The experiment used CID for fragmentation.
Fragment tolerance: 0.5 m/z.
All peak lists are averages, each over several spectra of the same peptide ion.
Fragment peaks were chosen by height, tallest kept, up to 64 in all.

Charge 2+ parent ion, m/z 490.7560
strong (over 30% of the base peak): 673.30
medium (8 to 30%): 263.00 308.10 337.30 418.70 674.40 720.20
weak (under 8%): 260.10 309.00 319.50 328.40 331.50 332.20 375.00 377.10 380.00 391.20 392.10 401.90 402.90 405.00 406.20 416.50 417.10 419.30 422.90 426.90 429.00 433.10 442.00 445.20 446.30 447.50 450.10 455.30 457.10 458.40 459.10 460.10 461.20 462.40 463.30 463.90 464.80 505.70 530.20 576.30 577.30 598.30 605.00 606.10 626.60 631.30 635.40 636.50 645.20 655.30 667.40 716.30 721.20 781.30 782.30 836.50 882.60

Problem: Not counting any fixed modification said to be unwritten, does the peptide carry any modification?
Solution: No reportable modification.

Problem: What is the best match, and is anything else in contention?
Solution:
1) SGYPATLGSK, 99%

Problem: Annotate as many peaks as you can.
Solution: y6+ at 576.30, y7+ at 673.30, y7++ at 337.30, y8+ at 836.50, y8++ at 418.70, b3+ at 308.10, b4+ at 405.00, a4+ at 377.10, y7+ 13C at 674.40

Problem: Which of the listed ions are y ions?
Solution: y6, y7 and y8.

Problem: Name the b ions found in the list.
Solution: b3 and b4.